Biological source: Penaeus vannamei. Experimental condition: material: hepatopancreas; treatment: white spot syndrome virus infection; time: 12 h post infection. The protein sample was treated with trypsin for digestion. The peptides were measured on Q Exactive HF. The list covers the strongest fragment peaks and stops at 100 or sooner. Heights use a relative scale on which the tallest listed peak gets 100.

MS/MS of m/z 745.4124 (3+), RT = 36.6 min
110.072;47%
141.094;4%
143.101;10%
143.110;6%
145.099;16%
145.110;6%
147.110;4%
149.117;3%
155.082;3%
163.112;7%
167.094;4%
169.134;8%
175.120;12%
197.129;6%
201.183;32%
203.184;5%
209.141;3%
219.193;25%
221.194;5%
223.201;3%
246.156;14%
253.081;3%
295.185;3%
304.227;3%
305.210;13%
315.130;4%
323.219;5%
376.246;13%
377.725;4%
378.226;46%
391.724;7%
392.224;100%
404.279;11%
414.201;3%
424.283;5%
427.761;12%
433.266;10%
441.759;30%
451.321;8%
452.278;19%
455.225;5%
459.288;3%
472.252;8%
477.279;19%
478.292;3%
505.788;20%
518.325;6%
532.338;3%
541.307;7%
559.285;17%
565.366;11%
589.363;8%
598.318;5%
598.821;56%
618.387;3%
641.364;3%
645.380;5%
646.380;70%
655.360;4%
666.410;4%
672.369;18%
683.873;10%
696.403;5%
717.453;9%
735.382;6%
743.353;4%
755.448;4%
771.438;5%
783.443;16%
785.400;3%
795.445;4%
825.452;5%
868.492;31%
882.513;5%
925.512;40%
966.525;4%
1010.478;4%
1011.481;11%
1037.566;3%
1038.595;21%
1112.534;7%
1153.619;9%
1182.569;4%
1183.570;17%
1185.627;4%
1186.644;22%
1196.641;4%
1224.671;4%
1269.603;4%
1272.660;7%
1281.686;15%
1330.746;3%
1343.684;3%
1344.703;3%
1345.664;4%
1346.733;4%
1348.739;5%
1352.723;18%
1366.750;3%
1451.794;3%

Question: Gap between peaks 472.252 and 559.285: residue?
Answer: That is a gap of 87.033, so it matches serine (S) (residue mass 87.032).

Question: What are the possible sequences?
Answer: (itraq8)-VNAGHVAGADLGPVISPEAR
Match probability: 99%

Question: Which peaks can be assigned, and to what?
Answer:
175.12 → y1 +R
246.16 → y2 +A
472.25 → y4 +PE
559.29 → y5 +S
672.37 → y6 +I
771.44 → y7 +V
868.49 → y8 +P
925.51 → y9 +G
1038.60 → y10 +L
1153.62 → y11 +D
1224.67 → y12 +A
1281.69 → y13 +G
1352.72 → y14 +A
1451.79 → y15 +V
404.28 → b1 +(itraq8)-V
518.33 → b2 +N
589.36 → b3 +A
646.38 → b4 +G
783.44 → b5 +H
392.22 → b5^2+
882.51 → b6 +V
441.76 → b6^2+
477.28 → b7^2+ +A
505.79 → b8^2+ +G
541.31 → b9^2+ +A
1196.64 → b10 +D
598.82 → b10^2+
655.36 → b11^2+ +L
1366.75 → b12 +G
683.87 → b12^2+
455.23 → y4-NH3
1348.74 → b12-H2O
618.39 → a4
755.45 → a5
155.08 → internal GP
169.13 → internal PV-CO
197.13 → internal PV
315.13 → internal AGAD
110.07 → Imm-H

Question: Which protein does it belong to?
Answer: Probable methylmalonate-semialdehyde/malonate-semialdehyde dehydrogenase [acylating], mitochondrial (C7M84_007473, A0A423TC54), residues 370 to 389.

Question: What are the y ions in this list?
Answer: y1, y2, y4, y5, y6, y7, y8, y9, y10, y11, y12, y13, y14 and y15.

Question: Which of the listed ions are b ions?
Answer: b1, b2, b3, b4, b5, b6, b7, b8, b9, b10, b11 and b12.